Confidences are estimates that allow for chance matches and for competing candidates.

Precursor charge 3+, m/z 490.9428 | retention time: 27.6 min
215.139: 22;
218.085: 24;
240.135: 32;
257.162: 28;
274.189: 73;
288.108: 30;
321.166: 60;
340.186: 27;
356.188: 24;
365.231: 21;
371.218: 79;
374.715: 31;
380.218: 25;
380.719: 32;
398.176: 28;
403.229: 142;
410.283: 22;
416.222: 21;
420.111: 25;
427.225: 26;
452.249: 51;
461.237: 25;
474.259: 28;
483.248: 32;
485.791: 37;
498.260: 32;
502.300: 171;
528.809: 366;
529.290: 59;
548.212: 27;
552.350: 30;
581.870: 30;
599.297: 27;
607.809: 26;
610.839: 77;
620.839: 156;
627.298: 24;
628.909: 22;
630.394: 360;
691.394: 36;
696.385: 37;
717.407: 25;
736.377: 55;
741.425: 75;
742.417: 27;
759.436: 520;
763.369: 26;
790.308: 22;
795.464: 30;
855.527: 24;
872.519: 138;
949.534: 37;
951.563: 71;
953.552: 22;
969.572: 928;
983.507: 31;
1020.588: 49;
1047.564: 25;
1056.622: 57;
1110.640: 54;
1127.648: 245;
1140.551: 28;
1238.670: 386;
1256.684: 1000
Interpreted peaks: y2 (274.189), y3 (403.229), y4 (502.300), y5 (630.394), y6 (759.436), y6²⁺ (380.218), y7 (872.519), y8 (969.572), y9 (1056.622), y9²⁺ (528.809), y10 (1127.648), y11 (1256.684), b2 (215.139), b6 (599.297), y2-NH3 (257.162), y6-H2O (741.425), y6-NH3 (742.417), y6-H2O²⁺ (371.218), y8-H2O (951.563), y11-H2O (1238.670), internal-PIE (340.186)
Hits:
  TIEASPIEKVEVR	0.99
Molecular formula: C64H111N17O22 | Monoisotopic mass: 1469.8090 Da | Precursor mass error: -1.6 ppm | Intensity explained: 76% | Backbone bonds with an ion: 10 of 12 | Source protein: DNA-directed RNA polymerase subunit beta' (rpoC, A5FIJ4) | Protein positions: 886-898 | Protein's organism: Flavobacterium johnsoniae | Precursor neutral mass: 1469.807 Da | Residues the ladder does not order: T1-I2, V12-R13

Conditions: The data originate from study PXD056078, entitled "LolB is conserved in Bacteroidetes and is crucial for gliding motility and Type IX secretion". Organism: Flavobacterium johnsoniae. The digest was prepared with trypsin. MS used: timsTOF Pro.